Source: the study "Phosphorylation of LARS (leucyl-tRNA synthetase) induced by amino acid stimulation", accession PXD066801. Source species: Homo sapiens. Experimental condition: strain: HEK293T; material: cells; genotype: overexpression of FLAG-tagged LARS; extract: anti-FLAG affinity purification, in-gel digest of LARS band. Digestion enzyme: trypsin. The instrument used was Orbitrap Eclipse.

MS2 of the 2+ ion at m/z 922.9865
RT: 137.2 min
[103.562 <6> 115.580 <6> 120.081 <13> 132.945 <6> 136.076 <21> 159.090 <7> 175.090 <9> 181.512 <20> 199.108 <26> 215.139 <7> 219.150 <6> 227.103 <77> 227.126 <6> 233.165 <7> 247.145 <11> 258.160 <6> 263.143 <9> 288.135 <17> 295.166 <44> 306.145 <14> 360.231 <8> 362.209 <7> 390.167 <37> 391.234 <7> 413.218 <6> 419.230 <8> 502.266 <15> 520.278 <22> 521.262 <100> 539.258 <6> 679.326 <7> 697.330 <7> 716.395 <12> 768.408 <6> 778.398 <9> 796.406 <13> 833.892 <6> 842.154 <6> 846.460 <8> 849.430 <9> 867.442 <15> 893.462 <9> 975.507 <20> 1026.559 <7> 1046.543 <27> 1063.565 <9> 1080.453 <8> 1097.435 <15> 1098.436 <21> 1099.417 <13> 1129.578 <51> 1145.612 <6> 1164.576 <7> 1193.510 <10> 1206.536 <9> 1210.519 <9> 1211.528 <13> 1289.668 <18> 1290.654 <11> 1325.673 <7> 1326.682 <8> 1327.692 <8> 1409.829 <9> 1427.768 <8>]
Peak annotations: 263.14 y2 +ML | 975.51 y10 | 1129.58 y12 +PG | 1325.67 y14 +PV | 306.15 b3 +ASF | 419.23 b4 +I | 520.28 b5 +T | 716.40 b7 +PV | 1026.56 b11 | 288.14 b3-H2O | 502.27 b5-H2O | 391.23 a4 | 362.21 internal-FIT | 120.08 imm. F | 1326.68 y14 M+1 | 1327.69 y14 M+2
Sequence: ASFITPVPGGVGPMTVAML
Chance of being right: 90%
Modified residues: none
Calculated monoisotopic mass: 1843.9576 Da
Mass error: +0.5 ppm
Intensity explained: 24%
Cleavages seen: 7 of 18
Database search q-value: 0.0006
Source protein: C-1-tetrahydrofolate synthase, cytoplasmic (MTHFD1, P11586)
Measured neutral mass: 1843.958 Da
Specificity: one end was not made by the enzyme
Order not shown by the fragments: A1-F3, P6-V7, P8-G9, G10-V11, G12-A17, M18-L19